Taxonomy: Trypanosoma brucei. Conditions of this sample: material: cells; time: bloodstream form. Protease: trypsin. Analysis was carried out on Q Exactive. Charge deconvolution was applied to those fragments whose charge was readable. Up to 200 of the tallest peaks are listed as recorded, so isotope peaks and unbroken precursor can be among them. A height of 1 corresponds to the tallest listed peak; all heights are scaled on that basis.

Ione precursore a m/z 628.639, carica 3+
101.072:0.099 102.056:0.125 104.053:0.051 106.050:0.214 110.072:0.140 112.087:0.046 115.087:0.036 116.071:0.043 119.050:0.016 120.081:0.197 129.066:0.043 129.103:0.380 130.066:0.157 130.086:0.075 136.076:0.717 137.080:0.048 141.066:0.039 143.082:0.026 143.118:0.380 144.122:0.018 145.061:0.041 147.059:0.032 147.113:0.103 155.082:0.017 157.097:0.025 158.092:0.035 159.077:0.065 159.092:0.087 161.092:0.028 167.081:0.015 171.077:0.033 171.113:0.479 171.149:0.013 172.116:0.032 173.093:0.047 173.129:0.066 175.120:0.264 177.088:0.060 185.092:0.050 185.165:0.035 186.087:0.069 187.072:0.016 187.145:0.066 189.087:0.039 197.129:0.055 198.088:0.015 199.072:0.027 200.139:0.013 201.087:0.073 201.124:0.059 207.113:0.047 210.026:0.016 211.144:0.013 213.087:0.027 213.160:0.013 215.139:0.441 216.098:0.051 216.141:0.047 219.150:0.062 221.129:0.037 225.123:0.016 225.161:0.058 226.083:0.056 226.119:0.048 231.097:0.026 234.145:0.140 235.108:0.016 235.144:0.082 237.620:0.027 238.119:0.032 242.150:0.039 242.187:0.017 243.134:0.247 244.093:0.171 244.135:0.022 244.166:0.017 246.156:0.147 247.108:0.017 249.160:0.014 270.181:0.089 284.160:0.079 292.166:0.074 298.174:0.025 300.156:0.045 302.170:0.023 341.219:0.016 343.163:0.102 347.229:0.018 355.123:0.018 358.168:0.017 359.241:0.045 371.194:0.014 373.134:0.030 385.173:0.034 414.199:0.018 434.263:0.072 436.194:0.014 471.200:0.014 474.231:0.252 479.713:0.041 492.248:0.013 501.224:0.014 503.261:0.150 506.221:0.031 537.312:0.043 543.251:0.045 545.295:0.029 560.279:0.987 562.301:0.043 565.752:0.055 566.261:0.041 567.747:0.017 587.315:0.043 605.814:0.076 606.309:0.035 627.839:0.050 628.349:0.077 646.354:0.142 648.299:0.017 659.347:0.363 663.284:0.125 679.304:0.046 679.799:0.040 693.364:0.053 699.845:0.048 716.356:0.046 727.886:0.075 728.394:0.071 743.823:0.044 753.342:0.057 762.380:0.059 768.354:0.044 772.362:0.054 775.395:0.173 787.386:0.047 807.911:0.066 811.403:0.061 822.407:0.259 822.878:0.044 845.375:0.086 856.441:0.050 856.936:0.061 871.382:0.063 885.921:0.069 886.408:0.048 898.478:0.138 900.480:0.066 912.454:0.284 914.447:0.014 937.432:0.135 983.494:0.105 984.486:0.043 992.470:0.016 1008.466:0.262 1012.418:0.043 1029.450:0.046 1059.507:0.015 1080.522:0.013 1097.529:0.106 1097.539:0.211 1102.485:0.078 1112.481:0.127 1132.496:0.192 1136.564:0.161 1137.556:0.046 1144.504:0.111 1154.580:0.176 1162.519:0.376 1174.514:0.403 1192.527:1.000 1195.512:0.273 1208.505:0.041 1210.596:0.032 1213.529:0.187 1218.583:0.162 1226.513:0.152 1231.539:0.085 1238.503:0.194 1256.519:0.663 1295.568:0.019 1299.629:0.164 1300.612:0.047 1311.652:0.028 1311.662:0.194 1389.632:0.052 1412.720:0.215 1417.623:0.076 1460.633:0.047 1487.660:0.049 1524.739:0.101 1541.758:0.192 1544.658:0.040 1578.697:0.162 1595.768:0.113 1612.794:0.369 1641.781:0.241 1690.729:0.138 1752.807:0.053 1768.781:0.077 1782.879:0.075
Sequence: LENEVYKADEMQSISK
Confidence: 0.99
Alternative assignments: none found
Share of listed intensity explained: 28%
Cleavages seen: 13 of 15
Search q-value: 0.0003
Organism: Trypanosoma brucei
Measured neutral mass: 1882.895 Da
Interpreted peaks: 560.279 y10-17^2, 136.076 imm(Y), 215.139 a2, 1174.514 b10-17, 129.103 y1-18, 1008.466 y9, 822.407 y7, 243.134 b2, 1641.781 y14, 1299.629 y11, 1136.564 y10, 234.145 y2, 937.432 y8, 102.056 imm(E), 147.113 y1, 343.163 internal NEV, 101.072 imm(Q), 130.086 y1-17, 434.263 y4, 885.921 y15^2, 1752.807 y15-18, 693.364 y6, 104.053 imm(M), 137.080 imm(Y) iso1, 699.845 y12^2, 216.141 a2 iso1, 373.134 internal ENE, 545.295 y5-17, 244.135 b2 iso1, 355.123 internal ENE-18, 347.229 y3, 225.123 b2-18